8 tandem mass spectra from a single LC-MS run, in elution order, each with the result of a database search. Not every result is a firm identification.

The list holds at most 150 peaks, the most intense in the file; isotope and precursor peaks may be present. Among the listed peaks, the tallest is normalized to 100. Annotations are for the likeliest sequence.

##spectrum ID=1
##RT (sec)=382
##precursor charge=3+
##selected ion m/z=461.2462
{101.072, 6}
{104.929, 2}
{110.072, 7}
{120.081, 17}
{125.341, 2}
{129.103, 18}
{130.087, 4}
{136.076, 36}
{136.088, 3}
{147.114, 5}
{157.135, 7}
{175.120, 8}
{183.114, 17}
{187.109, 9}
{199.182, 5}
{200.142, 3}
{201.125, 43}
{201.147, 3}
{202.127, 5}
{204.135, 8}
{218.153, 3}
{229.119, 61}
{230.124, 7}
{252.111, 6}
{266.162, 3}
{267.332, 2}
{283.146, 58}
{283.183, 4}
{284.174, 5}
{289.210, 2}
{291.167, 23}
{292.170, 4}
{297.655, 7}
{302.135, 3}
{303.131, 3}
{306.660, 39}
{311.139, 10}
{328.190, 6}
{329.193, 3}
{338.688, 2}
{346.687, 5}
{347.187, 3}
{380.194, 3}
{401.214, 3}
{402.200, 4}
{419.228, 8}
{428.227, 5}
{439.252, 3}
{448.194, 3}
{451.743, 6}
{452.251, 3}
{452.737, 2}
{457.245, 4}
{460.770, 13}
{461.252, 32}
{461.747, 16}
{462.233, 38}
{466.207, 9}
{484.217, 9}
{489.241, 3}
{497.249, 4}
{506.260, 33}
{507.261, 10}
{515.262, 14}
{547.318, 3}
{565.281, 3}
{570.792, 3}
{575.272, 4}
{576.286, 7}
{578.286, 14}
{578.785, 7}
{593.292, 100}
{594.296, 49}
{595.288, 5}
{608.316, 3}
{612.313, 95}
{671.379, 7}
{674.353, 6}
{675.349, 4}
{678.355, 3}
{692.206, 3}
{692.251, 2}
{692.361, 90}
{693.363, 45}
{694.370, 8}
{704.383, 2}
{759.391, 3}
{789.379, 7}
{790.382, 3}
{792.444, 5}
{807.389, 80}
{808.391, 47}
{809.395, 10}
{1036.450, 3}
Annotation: no ion series assigned
Peptide: unassigned

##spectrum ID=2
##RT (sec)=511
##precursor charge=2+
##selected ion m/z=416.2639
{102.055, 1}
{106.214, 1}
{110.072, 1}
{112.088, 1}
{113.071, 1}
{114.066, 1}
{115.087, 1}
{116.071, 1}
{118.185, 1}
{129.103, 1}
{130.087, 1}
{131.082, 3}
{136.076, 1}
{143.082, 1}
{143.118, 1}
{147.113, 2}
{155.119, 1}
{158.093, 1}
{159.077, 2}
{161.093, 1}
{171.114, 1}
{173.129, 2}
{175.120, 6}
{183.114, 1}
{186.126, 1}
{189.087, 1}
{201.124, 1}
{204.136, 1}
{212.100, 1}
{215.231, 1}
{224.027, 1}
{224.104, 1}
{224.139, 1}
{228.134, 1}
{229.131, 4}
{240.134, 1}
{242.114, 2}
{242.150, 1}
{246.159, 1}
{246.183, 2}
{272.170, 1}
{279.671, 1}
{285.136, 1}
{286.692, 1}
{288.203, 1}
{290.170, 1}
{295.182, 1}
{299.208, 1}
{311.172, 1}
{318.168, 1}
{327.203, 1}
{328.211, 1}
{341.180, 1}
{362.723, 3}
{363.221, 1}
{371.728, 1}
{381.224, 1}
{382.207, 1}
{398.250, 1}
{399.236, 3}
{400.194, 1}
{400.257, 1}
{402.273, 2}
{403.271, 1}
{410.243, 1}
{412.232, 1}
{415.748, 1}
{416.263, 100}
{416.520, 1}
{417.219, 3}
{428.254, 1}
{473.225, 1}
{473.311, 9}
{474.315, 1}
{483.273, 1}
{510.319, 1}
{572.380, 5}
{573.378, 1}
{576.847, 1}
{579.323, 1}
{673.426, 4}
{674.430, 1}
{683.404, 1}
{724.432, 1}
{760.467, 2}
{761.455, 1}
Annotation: no ion series assigned
Peptide: unknown

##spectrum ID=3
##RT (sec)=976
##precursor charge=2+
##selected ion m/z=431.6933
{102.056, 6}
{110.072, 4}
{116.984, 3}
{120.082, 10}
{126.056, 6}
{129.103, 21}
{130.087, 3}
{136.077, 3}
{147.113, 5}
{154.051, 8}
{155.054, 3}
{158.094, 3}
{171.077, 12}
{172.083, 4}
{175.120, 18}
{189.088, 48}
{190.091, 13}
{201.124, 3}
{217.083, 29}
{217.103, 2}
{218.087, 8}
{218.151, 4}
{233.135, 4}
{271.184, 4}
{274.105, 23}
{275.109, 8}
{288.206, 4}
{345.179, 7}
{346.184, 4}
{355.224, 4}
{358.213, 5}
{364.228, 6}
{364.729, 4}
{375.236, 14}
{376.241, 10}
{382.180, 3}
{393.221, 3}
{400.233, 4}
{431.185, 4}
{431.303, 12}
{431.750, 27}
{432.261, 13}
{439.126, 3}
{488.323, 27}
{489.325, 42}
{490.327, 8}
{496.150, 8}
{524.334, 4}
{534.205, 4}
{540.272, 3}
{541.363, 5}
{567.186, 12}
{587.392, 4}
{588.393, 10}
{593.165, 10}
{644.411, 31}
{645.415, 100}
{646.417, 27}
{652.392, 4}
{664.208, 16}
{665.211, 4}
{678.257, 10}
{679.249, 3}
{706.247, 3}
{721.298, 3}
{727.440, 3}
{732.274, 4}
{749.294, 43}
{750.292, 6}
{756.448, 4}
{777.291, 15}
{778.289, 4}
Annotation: no ion series assigned
Peptide: no peptide assigned

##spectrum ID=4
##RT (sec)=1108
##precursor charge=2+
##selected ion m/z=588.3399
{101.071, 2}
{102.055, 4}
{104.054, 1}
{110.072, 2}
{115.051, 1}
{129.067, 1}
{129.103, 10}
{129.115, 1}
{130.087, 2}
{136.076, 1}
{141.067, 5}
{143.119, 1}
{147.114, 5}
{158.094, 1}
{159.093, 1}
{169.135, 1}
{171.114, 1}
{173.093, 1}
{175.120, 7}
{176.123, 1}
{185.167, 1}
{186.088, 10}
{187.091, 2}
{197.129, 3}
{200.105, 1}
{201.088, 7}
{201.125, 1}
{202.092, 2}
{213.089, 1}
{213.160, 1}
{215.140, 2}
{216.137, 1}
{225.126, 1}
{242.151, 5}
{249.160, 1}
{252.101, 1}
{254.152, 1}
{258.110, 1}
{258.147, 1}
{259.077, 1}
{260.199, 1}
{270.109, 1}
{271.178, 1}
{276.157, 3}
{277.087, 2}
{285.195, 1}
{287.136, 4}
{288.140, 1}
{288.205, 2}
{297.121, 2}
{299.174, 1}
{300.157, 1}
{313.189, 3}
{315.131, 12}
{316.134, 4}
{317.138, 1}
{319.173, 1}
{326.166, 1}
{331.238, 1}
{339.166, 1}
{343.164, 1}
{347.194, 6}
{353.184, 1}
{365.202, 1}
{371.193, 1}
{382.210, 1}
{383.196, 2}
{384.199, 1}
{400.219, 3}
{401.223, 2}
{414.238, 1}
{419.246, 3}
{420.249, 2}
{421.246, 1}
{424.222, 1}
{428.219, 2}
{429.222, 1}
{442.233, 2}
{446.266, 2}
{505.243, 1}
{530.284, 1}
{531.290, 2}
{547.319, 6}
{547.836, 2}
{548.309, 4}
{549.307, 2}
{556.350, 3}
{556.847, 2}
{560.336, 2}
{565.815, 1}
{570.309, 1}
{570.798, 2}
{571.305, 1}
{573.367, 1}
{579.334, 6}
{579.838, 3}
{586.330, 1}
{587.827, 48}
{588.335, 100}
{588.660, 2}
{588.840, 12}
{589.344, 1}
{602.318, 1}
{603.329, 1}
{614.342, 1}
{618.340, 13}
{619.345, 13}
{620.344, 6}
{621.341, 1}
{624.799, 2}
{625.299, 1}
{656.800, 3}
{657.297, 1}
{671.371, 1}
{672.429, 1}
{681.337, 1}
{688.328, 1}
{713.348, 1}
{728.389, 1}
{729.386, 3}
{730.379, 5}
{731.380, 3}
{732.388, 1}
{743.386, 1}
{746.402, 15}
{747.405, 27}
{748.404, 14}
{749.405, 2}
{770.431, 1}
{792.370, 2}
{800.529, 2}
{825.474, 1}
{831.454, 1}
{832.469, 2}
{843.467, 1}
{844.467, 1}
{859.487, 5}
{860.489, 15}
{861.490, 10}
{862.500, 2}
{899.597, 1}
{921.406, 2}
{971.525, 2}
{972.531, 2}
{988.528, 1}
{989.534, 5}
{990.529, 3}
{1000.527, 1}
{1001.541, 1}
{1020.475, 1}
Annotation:
mz,ion
147.114,y1 +K
260.199,y2 +L
331.238,y3 +A
573.367,y5 +LE
672.429,y6 +V
800.529,y7 +K
899.597,y8 +V
277.087,b2 +EM[Oxidation]
129.103,y1-H2O
130.087,y1-NH3
213.089,b2-CH4SO
259.077,b2-H2O
102.055,a1
579.334,prec-H2O++
104.054,imm M
579.838,prec-H2O++ M+1
Peptide: EM[Oxidation]VKVLEALK [90%]
Probable second peptide in the scan: GGAEIQAQMLR, 2+, precursor 587.31. Ions: b2 115.051, y1 175.120, b3 186.088, y2 288.205, b4 315.131, y3 419.246, b5 428.219, y5 618.340, y6 746.402, y7 859.487, y8 988.528

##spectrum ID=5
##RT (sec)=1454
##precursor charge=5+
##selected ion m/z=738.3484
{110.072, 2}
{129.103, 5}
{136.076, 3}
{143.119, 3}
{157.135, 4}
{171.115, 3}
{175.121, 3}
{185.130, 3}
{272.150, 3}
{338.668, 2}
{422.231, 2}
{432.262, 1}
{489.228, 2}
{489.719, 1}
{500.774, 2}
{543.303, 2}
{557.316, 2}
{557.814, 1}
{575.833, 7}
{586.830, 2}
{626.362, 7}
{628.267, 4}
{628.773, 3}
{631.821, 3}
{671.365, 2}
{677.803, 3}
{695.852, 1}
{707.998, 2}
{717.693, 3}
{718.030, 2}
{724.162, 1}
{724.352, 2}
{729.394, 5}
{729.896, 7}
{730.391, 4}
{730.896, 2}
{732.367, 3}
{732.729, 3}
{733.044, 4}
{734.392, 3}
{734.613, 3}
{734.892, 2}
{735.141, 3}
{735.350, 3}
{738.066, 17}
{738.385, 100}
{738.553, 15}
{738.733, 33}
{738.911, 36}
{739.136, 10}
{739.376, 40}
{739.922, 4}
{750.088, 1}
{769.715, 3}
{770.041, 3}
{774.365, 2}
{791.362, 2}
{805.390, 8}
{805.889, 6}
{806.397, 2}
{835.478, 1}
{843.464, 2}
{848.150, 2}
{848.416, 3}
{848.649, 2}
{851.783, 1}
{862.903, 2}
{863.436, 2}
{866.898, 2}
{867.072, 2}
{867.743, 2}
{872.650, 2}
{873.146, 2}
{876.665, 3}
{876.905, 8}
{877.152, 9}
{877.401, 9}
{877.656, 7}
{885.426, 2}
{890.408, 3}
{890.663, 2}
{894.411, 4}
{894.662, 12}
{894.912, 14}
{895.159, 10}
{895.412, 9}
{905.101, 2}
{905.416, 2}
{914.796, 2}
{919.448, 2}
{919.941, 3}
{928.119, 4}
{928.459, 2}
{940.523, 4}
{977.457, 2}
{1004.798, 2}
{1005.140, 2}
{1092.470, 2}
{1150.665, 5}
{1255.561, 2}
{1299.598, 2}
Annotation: no ion series assigned
Peptide: none found

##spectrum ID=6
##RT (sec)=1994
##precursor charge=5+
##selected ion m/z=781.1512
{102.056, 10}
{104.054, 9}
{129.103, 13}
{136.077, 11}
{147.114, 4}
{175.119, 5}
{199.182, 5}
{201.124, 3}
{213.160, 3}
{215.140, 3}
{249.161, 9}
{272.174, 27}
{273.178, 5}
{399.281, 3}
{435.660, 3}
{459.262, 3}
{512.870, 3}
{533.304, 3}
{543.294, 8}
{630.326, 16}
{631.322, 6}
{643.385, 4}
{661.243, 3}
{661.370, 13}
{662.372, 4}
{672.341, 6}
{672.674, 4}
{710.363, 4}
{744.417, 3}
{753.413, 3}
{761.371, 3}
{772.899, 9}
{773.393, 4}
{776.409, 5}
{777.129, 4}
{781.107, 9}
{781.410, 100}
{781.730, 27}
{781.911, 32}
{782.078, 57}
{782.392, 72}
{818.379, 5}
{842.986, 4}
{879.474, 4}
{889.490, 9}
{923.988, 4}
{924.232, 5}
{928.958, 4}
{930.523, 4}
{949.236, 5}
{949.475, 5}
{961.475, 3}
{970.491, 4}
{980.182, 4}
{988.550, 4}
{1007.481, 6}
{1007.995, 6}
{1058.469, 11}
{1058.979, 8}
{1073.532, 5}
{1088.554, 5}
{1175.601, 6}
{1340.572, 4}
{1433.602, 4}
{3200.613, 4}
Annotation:
mz,ion
175.119,y1 +R
272.174,y2 +P
543.294,y5 +GVD
630.326,y6 +S
761.371,y7 +M
818.379,y8 +G
249.161,a2
102.056,imm E
104.054,imm M
136.077,imm Y
273.178,y2 M+1
Peptide: LYDGEDVEGFNQKDLKDLMQEGDEEGEGMSGVDPR [60%]; another sequence or form [40%]

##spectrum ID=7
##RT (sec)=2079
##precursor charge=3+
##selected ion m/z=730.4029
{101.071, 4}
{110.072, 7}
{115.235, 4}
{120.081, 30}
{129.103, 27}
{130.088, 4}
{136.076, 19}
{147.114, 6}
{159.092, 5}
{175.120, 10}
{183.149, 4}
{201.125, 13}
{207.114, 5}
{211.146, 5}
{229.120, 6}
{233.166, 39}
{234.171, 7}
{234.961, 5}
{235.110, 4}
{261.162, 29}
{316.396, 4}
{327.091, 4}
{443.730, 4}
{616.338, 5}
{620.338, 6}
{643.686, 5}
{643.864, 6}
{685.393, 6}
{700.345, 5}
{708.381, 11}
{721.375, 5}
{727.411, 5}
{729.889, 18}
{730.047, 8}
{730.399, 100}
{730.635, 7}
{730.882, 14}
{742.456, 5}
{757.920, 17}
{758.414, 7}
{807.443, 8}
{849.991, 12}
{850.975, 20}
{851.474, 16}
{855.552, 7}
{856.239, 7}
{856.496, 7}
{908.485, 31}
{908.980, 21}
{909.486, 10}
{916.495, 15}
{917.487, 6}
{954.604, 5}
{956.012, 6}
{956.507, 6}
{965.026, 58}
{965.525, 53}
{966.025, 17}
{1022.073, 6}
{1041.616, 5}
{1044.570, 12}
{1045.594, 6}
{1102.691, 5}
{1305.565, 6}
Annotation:
mz,ion
175.120,y1 +R
916.495,y9
1044.570,y10 +K
643.864,y12++ +EI
708.381,y13++ +E
757.920,y14++ +V
807.443,y15++ +V
850.975,y16++ +S
908.485,y17++ +D
965.026,y18++ +L
643.686,y18+++
261.162,b2 +FL
956.012,y18-H2O++
233.166,a2
201.125,internal LD-CO
229.120,internal LD
120.081,imm F
234.171,a2 M+1
851.474,y16++ M+1
908.980,y17++ M+1
909.486,y17++ M+2
956.507,y18-H2O++ M+1
965.525,y18++ M+1
966.025,y18++ M+2
Peptide: FLLDSVVEEIKGGDKVEGVR [99%]

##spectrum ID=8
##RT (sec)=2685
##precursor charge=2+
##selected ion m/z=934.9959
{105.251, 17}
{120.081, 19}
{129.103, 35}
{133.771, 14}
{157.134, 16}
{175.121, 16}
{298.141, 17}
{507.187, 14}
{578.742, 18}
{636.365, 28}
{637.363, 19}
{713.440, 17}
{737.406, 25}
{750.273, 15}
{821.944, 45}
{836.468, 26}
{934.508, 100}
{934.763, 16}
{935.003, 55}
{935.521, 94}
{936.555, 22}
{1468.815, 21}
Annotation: no ion series assigned
Peptide: no confident match

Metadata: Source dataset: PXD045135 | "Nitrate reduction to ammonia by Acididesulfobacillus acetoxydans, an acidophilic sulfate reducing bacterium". Sample from Acididesulfobacillus acetoxydans. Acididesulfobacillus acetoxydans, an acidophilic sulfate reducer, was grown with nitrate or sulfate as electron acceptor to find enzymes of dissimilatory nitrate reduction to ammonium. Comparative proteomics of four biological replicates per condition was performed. Proteins were digested with trypsin. Acquisition details: instrument Orbitrap Exploris 480, fragmentation HCD.